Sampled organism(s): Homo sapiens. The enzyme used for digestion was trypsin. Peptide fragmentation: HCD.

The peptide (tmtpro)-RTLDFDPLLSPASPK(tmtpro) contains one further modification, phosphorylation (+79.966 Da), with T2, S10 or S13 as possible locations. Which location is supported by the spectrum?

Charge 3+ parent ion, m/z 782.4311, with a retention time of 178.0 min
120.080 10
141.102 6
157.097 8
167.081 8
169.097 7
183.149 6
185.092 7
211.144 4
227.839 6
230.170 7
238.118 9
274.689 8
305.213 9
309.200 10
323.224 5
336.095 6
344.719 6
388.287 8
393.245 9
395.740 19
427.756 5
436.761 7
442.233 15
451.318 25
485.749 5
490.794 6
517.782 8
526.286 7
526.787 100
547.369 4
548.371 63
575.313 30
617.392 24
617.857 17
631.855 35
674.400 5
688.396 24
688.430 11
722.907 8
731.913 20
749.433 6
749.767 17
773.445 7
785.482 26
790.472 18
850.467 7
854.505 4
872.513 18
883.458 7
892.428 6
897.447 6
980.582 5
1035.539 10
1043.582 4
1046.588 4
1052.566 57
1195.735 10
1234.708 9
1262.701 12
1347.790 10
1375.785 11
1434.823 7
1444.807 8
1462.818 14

The fragment evidence, y5²⁺ at 442.233, b10²⁺ at 731.913 and b10 at 1462.818, agrees with S13 but not with S10. The site that agrees with b6²⁺ at 526.787, b8²⁺ at 631.855 and b6 at 1052.566 is S13 and not T2. The site is S13: (tmtpro)-RTLDFDPLLSPAS(ph)PK(tmtpro).

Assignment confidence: secure, 99%
Peak assignments:
120.08 imm F
141.10 internal PA-CO
157.10 internal SP-CO
167.08 internal SP-H2O
169.10 internal PA
183.15 internal PL-CO
185.09 internal SP
211.14 internal PL
274.69 y2²⁺
305.21 intact tag
309.20 y3-H3PO4²⁺
336.10 internal PAS(ph)
344.72 y4-H3PO4²⁺
393.25 y5-H3PO4²⁺
395.74 b4²⁺
436.76 y6-H3PO4²⁺
442.23 y5²⁺
451.32 y1
485.75 y6²⁺
517.78 b6-H2O²⁺
526.79 b6²⁺
548.37 y2
575.31 b7²⁺
617.39 y3-H3PO4
631.86 b8²⁺
688.40 b9²⁺
688.43 y4-H3PO4
722.91 b10-H2O²⁺
731.91 b10²⁺
749.77 prec-H3PO4³⁺
773.45 b4-NH3
785.48 y5-H3PO4
790.47 b4
850.47 b13-H3PO4²⁺
872.51 y6-H3PO4
883.46 y5
1035.54 b6-NH3
1052.57 b6
1195.74 y9-H3PO4
1234.71 a8
1262.70 b8
1347.79 a9
1375.79 b9
1434.82 a10
1444.81 b10-H2O
1462.82 b10